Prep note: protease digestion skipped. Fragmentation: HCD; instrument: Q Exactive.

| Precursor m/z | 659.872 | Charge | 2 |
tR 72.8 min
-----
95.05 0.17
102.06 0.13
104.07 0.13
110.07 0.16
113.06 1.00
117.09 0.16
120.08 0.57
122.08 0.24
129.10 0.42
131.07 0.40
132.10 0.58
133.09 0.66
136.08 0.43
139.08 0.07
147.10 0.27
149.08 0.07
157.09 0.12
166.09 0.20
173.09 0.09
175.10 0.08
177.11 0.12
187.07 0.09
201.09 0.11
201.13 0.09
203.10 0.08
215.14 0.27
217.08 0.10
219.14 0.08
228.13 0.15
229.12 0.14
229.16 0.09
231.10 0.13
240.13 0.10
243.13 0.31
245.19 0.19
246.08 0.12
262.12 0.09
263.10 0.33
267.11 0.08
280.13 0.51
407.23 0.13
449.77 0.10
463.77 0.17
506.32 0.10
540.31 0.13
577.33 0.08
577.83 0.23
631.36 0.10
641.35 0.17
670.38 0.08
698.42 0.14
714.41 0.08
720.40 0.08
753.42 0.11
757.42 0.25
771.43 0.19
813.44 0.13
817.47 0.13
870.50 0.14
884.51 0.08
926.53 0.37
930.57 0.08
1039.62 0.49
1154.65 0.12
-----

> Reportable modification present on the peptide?
None to report.

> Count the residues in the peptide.
Length: 11 residues.

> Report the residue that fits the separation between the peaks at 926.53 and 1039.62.
The two peaks differ by 113.09; this matches leucine or isoleucine (L/I), residue mass 113.08.

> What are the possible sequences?
  KEKVNVDIINF [99%]

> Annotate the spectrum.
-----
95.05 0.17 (unassigned)
102.06 0.13 (immonium E)
104.07 0.13 (unassigned)
110.07 0.16 (unassigned)
113.06 1.00 (unassigned)
117.09 0.16 (unassigned)
120.08 0.57 (immonium F)
122.08 0.24 (unassigned)
129.10 0.42 (unassigned)
131.07 0.40 (unassigned)
132.10 0.58 (unassigned)
133.09 0.66 (unassigned)
136.08 0.43 (unassigned)
139.08 0.07 (unassigned)
147.10 0.27 (unassigned)
149.08 0.07 (unassigned)
157.09 0.12 (unassigned)
166.09 0.20 (y1)
173.09 0.09 (unassigned)
175.10 0.08 (unassigned)
177.11 0.12 (unassigned)
187.07 0.09 (unassigned)
201.09 0.11 (unassigned)
201.13 0.09 (unassigned)
203.10 0.08 (unassigned)
215.14 0.27 (unassigned)
217.08 0.10 (unassigned)
219.14 0.08 (unassigned)
228.13 0.15 (unassigned)
229.12 0.14 (unassigned)
229.16 0.09 (unassigned)
231.10 0.13 (unassigned)
240.13 0.10 (b2-H2O)
243.13 0.31 (unassigned)
245.19 0.19 (unassigned)
246.08 0.12 (unassigned)
262.12 0.09 (y2-H2O)
263.10 0.33 (y2-NH3)
267.11 0.08 (unassigned)
280.13 0.51 (y2)
407.23 0.13 (b7^2+)
449.77 0.10 (unassigned)
463.77 0.17 (b8^2+)
506.32 0.10 (unassigned)
540.31 0.13 (unassigned)
577.33 0.08 (b10^2+)
577.83 0.23 (unassigned)
631.36 0.10 (unassigned)
641.35 0.17 (unassigned)
670.38 0.08 (unassigned)
698.42 0.14 (b6)
714.41 0.08 (unassigned)
720.40 0.08 (y6)
753.42 0.11 (unassigned)
757.42 0.25 (unassigned)
771.43 0.19 (unassigned)
813.44 0.13 (unassigned)
817.47 0.13 (unassigned)
870.50 0.14 (unassigned)
884.51 0.08 (unassigned)
926.53 0.37 (b8)
930.57 0.08 (unassigned)
1039.62 0.49 (b9)
1154.65 0.12 (unassigned)
-----

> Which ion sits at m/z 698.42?
For m/z 698.42, the assignment is b6: the first 6 residues (KEKVNV), charge 1+.

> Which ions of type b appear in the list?
b6, b7, b8, b9 and b10.

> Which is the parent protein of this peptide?
Putative PIP5K1A and PSMD4-like protein (PIPSL, A2A3N6), residues 618 to 628; it is shared, with other genes numbering 1.

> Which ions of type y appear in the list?
y1, y2 and y6.